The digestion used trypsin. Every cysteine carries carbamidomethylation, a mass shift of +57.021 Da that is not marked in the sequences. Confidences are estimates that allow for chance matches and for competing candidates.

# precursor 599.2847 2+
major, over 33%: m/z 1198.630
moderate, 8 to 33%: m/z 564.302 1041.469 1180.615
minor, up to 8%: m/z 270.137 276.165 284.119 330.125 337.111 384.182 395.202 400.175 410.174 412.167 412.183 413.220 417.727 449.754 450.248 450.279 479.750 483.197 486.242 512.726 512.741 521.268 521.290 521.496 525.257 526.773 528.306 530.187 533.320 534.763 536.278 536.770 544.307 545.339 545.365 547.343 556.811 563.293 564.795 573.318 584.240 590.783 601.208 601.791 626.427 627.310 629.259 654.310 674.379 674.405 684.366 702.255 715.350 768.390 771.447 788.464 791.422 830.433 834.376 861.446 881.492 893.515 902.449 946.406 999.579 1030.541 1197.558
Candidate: GVPGEMDVHTR
Confidence: probable
Modifications: none
Calculated monoisotopic mass: 1196.5608 Da
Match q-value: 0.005
Precursor neutral mass: 1196.555 Da
Stretches of unproven order: G1-V2, P3-M6, D7-V8, T10-R11
Matched peaks: [(276.165, "y2"), (413.220, "y3"), (512.726, "y9-17^2+"), (590.783, "parent-17^2+"), (627.310, "y5"), (1041.469, "y9")]